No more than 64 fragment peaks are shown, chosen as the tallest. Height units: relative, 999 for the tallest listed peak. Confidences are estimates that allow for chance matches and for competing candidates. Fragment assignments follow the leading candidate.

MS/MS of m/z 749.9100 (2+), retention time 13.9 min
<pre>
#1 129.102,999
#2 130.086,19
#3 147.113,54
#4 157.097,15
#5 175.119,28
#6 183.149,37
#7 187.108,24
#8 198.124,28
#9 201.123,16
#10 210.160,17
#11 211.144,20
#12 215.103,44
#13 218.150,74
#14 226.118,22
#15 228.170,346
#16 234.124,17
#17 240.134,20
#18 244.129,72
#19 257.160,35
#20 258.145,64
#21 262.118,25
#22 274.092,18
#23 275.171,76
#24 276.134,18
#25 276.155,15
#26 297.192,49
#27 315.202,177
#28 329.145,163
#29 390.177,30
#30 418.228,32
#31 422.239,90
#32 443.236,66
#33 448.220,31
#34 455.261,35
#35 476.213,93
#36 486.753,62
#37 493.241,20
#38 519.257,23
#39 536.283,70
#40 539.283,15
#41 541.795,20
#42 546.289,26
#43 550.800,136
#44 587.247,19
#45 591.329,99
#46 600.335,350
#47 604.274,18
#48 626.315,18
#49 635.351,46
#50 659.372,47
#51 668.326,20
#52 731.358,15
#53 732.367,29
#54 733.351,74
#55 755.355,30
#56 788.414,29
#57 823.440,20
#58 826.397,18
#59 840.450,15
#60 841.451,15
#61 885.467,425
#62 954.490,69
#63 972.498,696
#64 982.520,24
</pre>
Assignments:
| m/z | ion |
|---|---|
| 129.102 | y1-H2O |
| 130.086 | y1-NH3 |
| 147.113 | y1 |
| 201.123 | y2-NH3 |
| 218.150 | y2 |
| 228.170 | internal KV |
| 297.192 | internal VKS-H2O |
| 315.202 | internal VKS |
| 329.145 | internal QAE |
| 418.228 | y4 |
| 443.236 | y8 2+ |
| 486.753 | y9 2+ |
| 539.283 | internal PELQA |
| 541.795 | y10-H2O 2+ |
| 546.289 | y5 |
| 550.800 | y10 2+ |
| 591.329 | y11-H2O 2+ |
| 600.335 | y11 2+ |
| 659.372 | y6 |
| 668.326 | internal PELQAE |
| 788.414 | y7 |
| 840.450 | b7 |
| 841.451 | b7 isotope |
| 885.467 | y8 |
| 954.490 | y9-H2O |
| 972.498 | y9 |
Peptide matches:
1) (+42.01)-EKVKSPELQAEAK - 0.99
Molecular formula: C65H111N17O23
Precursor mass error: +1.0 ppm
Backbone bonds with an ion: 10 of 12
From protein: Apolipoprotein A-II (APOA2, P02652)
Position in protein: 50-62
Taxon: Homo sapiens
Measured neutral mass: 1497.805 Da
Stretches of unproven order: E1-K2, A10-E11

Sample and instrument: The material is from Homo sapiens. Sample details: material: blood plasma; clinical group: obesity; extract: undepleted plasma digest. Fragment ions were generated by HCD.